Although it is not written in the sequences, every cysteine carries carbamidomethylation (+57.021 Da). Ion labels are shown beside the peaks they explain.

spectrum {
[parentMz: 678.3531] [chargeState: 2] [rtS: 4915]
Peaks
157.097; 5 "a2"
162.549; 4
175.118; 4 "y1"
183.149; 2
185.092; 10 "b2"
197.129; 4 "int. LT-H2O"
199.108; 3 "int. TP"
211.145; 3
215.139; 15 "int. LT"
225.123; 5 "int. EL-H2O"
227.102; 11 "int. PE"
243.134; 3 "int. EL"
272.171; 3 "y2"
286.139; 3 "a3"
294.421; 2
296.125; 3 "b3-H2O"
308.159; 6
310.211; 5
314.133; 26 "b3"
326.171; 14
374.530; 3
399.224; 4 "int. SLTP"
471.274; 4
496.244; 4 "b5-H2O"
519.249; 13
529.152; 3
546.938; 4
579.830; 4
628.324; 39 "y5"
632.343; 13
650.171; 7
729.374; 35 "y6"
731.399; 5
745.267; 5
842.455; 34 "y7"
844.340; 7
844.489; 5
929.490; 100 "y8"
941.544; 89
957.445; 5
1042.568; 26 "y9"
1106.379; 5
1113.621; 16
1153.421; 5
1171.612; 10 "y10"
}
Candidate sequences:
1. SPELSLTPQMPR, probability 0.99
Chemical formula: C58H98N16O19S
Precursor mass error: +0.1 ppm
Matched intensity: 60%
Cleavages seen: 8 of 11
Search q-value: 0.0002
Neutral mass: 1354.692 Da
Order not shown by the fragments: S1-P2, P8-M10

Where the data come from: Origin (species): Carassius carassius. The study asks how protein phosphorylation in the brain and liver of the anoxia-tolerant crucian carp changes during anoxia and reoxygenation. Fish were kept 5 days in normoxia, 5 days in anoxia, or 5 days in anoxia followed by 1 day of reoxygenation, and phosphopeptides were quantified label-free. This deposit holds only brain runs. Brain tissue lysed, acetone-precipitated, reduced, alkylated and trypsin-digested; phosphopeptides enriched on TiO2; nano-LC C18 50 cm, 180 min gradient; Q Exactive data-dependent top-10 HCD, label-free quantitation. The sample: material: brain; extract: phosphopeptides (TiO2 enrichment). Cleavage enzyme: trypsin. Tandem mass spectra were obtained on Q Exactive.